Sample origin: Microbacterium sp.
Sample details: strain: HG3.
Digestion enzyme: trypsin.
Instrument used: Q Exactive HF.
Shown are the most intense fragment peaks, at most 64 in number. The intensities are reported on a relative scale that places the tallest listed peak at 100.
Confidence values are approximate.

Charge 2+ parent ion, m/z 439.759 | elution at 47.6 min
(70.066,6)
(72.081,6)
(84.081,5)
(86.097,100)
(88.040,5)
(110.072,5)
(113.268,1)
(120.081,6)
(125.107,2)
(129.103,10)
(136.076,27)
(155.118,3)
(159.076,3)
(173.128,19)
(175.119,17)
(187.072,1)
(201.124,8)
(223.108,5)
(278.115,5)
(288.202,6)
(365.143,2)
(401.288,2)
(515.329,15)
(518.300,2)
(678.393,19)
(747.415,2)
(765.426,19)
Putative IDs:
1) LSYNILR	almost certain
Chemical formula: C40H67N11O11
Calculated mass: 877.5022 Da
Matched intensity: 80%
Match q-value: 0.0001
Neutral mass: 877.503 Da
Order not shown by the fragments: none
Ions assigned:
86.097,immonium L/I
136.076,immonium Y
765.426,y6
678.393,y5
173.128,a2
175.119,y1
515.329,y4
201.124,b2
288.202,y2
278.115,internal YN
401.288,y3
365.143,internal SYN
747.415,y6-H2O